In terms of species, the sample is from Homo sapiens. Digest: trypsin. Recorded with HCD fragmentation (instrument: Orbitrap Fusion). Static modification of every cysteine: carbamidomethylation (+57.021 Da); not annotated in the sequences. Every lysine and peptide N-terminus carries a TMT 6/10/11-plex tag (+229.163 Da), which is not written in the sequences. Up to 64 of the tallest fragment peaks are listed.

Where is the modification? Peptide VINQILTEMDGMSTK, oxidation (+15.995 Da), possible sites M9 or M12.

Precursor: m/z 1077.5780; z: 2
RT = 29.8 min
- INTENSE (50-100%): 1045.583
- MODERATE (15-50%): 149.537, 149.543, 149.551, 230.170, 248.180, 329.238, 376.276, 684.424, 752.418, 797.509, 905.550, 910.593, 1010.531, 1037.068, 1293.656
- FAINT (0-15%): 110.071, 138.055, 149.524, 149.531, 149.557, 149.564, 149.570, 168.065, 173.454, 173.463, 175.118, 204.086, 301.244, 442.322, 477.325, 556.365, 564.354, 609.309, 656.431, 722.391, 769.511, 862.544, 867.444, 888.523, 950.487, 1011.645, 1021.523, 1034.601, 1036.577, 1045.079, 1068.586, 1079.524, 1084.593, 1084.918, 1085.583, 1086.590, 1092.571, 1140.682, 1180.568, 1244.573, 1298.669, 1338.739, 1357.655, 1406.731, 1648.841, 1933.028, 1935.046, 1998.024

M9 is the modified position, so the peptide reads VINQILTEM(ox)DGMSTK. On the basis of y5 at 752.418 and y6 at 867.444, the site that fits is M9, not M12.

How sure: 0.99
Identified fragments: 376.276 y1; 477.325 y2; 564.354 y3; 752.418 y5; 867.444 y6; 1244.573 y9; 1357.655 y10; 329.238 b1; 442.322 b2; 556.365 b3; 684.424 b4; 797.509 b5; 910.593 b6; 1011.645 b7; 1140.682 b8; 950.487 y7-CH4SO; 1079.524 y8-CH4SO; 1180.568 y9-CH4SO; 1293.656 y10-CH4SO; 1406.731 y11-CH4SO; 1648.841 y13-CH4SO; 1338.739 b10-CH4SO; 301.244 a1; 656.431 a4; 769.511 a5; 1045.583 precursor-CH4SO^2; 1068.586 precursor-H2O^2; 230.170 tag ion